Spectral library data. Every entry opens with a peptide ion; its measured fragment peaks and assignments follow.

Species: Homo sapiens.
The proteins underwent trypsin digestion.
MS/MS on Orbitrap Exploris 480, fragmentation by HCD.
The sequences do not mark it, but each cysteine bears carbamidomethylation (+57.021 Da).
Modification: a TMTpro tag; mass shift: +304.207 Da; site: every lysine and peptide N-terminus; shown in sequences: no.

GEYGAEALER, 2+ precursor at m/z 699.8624
112.087, 36 immonium R-NH3
137.621, 44
158.092, 50 y1-NH3+
175.119, 486 y1+
230.170, 55
269.124, 41
287.134, 52 y2-NH3+
304.161, 37 y2+
440.282, 57
488.282, 280 y4+
606.829, 78
654.340, 51 b3+
690.856, 44 precursor-H2O++
691.349, 46 precursor-NH3++
745.382, 46 y7+
754.404, 42 a5+
782.398, 76 b5+
883.446, 46 a6+
911.440, 140 b6+
982.478, 100 b7+
1052.518, 38
1057.535, 39
1094.510, 40
1095.570, 50 b8+
1166.544, 40
1169.553, 80
1220.557, 86
1221.556, 101
1223.565, 71
1224.588, 91
1225.574, 72
1226.574, 85
1237.581, 491
1238.580, 999
1240.589, 574
1241.592, 631
1243.599, 806
1266.575, 81
1268.585, 93
1271.592, 75
Certainty: 99%